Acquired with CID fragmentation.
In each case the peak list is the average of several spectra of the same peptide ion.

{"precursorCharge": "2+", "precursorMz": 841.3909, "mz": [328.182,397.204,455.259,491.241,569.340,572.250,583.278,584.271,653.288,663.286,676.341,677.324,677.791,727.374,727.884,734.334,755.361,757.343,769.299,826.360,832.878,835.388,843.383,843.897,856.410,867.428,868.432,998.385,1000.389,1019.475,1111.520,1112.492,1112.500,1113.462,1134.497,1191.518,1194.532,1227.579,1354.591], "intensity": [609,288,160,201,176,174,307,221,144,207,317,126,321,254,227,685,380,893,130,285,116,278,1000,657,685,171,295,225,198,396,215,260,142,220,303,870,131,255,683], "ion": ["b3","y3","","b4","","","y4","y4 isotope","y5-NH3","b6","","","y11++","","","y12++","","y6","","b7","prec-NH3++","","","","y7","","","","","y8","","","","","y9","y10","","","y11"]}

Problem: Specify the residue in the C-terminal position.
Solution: K, that is, lysine.

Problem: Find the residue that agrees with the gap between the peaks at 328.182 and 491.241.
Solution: It works out to 163.059, which fits tyrosine (Y) (residue mass 163.063).

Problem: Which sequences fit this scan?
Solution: DVIYGDYVSSWYSK - 0.99